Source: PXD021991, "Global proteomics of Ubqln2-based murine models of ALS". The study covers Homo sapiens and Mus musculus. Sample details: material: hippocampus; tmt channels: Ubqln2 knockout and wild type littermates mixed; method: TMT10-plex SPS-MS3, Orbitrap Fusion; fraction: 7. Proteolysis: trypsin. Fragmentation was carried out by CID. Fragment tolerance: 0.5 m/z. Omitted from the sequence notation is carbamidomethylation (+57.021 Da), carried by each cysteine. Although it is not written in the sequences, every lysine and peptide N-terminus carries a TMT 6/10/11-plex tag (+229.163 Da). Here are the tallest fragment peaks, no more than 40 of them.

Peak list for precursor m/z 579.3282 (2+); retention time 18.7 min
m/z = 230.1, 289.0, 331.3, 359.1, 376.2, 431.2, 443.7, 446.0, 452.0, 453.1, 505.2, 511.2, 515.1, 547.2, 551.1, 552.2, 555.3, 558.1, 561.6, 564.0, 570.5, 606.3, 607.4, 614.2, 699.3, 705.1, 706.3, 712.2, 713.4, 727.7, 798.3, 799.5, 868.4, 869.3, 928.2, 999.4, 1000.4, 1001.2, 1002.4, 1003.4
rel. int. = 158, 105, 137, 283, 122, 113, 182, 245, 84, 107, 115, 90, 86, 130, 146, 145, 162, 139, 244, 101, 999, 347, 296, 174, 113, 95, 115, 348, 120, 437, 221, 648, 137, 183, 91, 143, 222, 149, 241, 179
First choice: ESPAIAQGR
P(correct): 98%
Modifications: only the fixed ones
Molecular formula: C46[13C]4H85N14[15N]O16
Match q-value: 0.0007
Source protein: Histidine--tRNA ligase, mitochondrial (Hars2, Q99KK9)
Species: Mus musculus
Neutral mass: 1156.642 Da
Ion assignments: 431.2 = y4 | 712.2 = y7 | 799.5 = y8 | 359.1 = b1 | 446.0 = b2 | 614.2 = b4 | 798.3 = b6 | 515.1 = a3 | 570.5 = precursor-18^2+ | 713.4 = y7 isotope